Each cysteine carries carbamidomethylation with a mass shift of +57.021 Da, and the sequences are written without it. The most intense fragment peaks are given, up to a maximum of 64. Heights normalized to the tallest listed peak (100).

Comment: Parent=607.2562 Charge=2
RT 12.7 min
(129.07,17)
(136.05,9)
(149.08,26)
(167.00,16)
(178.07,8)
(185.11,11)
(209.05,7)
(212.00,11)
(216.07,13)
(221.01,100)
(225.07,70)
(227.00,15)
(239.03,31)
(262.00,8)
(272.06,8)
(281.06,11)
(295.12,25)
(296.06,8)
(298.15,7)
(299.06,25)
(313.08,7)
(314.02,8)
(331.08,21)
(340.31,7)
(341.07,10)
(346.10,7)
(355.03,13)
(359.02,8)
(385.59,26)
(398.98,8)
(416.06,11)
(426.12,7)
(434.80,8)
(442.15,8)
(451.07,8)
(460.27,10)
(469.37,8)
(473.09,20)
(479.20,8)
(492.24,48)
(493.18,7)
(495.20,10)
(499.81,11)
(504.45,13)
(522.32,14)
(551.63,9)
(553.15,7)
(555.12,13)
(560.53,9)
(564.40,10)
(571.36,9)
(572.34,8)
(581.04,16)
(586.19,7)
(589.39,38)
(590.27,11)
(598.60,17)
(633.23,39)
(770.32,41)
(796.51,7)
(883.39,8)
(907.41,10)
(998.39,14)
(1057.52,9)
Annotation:
| m/z | ion |
|---|---|
| 185.11 | y1 +R[+10.0083] |
| 473.09 | y4 +GAC |
| 633.23 | y5 +C |
| 770.32 | y6 +H |
| 385.59 | y6++ |
| 883.39 | y7 +L |
| 442.15 | y7++ |
| 998.39 | y8 +D |
| 499.81 | y8++ |
| 216.07 | b2 +SQ |
| 331.08 | b3 +D |
| 167.00 | y1-H2O |
| 313.08 | b3-H2O |
| 314.02 | b3-NH3 |
| 426.12 | b4-H2O |
| 553.15 | a5 |
| 416.06 | y3 or a4 |
Likeliest peptide: SQDLHCGACR[+10.0083] 0.99
Molecular formula: C39[13C]6H74N14[15N]4O17S2; Mass error: -2.1 ppm; Cleavages seen: 6 of 9; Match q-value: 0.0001; Source protein: Protein canopy homolog 2 (CNPY2, Q9Y2B0); Neutral mass: 1212.498 Da; Residues the ladder does not order: S1-Q2, G7-C9

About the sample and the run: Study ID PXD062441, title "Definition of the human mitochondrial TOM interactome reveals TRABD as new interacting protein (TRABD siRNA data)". Origin (species): Homo sapiens. Sample details: strain: HEK293 Flp-In T-REx; material: whole cell lysate; medium: SILAC DMEM high glucose with 10% dialyzed FBS; time: 72 h after siRNA transfection; silac mix: TRABD siRNA versus non-targeting siRNA. The protein sample was treated with trypsin for digestion. Which instrument and fragmentation? Orbitrap Ascend and HCD. Fragment masses are of low resolution, good to about 0.5 m/z.